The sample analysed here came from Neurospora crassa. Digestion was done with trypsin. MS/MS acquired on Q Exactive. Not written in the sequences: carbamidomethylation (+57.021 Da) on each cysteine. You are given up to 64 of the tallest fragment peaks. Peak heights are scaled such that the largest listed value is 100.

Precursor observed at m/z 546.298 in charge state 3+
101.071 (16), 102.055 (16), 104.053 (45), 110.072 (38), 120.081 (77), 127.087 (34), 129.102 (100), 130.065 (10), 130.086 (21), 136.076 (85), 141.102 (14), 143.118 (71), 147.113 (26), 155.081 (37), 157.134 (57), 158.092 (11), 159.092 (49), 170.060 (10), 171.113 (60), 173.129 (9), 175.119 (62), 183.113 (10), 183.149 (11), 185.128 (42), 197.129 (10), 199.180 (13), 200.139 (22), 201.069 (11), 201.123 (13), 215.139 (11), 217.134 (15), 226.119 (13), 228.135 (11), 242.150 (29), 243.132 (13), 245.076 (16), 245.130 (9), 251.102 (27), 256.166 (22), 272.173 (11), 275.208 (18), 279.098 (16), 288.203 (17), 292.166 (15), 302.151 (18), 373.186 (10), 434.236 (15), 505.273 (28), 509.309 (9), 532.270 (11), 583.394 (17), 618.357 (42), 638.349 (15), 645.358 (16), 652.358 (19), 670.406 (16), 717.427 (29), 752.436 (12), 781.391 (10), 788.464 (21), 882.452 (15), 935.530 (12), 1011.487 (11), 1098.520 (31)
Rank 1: VAAIALSETEWYKR
Confidence: 90%
Mods: none; Formula: C75H117N19O22; Calculated monoisotopic mass: 1635.8621 Da; Bond coverage: 8 of 13; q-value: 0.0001; Protein: RNA-binding protein (NCU04273, Q1K795); Location: 231-244; Species: Neurospora crassa; Order not shown by the fragments: V1-A2, I4-L6, W11-K13
Fragment assignments: 136.076 = Y immonium; 143.118 = a2; 175.119 = y1; 171.113 = b2; 159.092 = W immonium; 1098.520 = y8; 242.150 = b3; 256.166 = internal AAI; 652.358 = y4; 102.055 = E immonium; 882.452 = y6; 158.092 = y1-NH3; 1011.487 = y7; 781.391 = y5